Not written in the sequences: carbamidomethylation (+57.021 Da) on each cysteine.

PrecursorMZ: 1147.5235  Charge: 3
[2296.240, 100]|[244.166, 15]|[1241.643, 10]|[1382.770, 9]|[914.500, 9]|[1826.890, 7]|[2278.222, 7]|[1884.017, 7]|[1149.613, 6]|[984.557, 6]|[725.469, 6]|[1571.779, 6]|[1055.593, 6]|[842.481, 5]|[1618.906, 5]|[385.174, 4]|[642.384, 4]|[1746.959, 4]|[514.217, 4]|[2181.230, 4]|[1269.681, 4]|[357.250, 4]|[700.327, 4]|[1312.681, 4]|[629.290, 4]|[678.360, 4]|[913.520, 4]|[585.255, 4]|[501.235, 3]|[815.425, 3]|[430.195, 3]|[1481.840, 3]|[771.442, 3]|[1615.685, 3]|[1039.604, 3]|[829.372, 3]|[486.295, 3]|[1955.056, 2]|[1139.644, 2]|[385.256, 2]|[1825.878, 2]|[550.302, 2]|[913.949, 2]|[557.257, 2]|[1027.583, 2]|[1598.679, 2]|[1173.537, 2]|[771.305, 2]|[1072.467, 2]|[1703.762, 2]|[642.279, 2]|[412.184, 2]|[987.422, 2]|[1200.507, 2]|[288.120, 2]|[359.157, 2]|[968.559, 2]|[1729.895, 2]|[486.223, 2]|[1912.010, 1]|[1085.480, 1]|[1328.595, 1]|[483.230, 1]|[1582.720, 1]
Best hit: SAEAAAQAEQDGAGADATPSAEEAGEAAAAEGVEIPK
Estimated probability: 0.99
Mods: none
Theoretical neutral mass: 3439.5499 Da
Precursor mass error: -0.4 ppm
Protein match: Gliding motility protein (SRIMR7_10260, A0ABY3YX54)
Location: 38-74
Protein's organism: Streptomyces rimosus
Observed mass: 3439.549 Da
Order not shown by the fragments: S1-E3, Q10-D11, G12-A13, G14-T18, P19-E23, G25-E31, G32-V33, P36-K37
Peak identities: 244.166 y2, 357.250 y3, 486.295 y4, 642.384 y6, 1241.643 y13, 1312.681 y14, 1825.878 y19, 288.120 b3, 359.157 b4, 430.195 b5, 501.235 b6, 629.290 b7, 700.327 b8, 829.372 b9, 1072.467 b11, 1200.507 b13, 1615.685 b18, 412.184 b5-H2O, 1598.679 b18-NH3, 385.174 internal DATP, 514.217 internal PSAEE, 585.255 internal PSAEEA

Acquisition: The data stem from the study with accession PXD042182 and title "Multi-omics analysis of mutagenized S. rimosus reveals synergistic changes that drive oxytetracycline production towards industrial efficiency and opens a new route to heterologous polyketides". organism=Streptomyces rimosus subsp. rimosus. Recorded for this sample: material: cells. For digestion, trypsin was used. Data were collected on Q Exactive HF. The software merged each recognised isotope cluster into one peak at charge 1.